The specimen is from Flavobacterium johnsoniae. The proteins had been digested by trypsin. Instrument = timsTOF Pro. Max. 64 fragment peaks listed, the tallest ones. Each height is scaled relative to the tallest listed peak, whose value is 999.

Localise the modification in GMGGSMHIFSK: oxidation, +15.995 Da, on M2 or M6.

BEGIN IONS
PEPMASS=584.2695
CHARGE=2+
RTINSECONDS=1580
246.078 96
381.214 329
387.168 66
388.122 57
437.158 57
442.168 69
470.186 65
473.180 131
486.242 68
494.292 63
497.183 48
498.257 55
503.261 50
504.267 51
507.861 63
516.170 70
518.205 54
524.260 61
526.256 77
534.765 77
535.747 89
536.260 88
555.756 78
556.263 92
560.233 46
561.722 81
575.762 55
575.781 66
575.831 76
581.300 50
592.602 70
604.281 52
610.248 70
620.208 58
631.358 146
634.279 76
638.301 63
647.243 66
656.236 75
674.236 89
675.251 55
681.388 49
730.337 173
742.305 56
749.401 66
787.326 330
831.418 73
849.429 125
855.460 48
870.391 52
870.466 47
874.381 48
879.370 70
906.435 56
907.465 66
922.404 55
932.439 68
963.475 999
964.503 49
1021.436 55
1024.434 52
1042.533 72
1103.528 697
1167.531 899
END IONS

The modification must be on M2, not on M6, to fit y7 at 849.429, y8 at 906.435 and y9 at 963.475. Modification site M2, peptide GM(ox)GGSMHIFSK.

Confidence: confident, 99%
Assigned peaks: 381.214 -> y3; 494.292 -> y4; 631.358 -> y5; 849.429 -> y7; 906.435 -> y8; 963.475 -> y9; 555.756 -> y10++; 674.236 -> b7; 787.326 -> b8; 1021.436 -> b10; 831.418 -> y7-H2O; 388.122 -> b5-H2O; 473.180 -> b6-CH4SO; 656.236 -> b7-H2O; 870.391 -> b9-CH4SO; 575.762 -> prec-NH3++; 1167.531 -> prec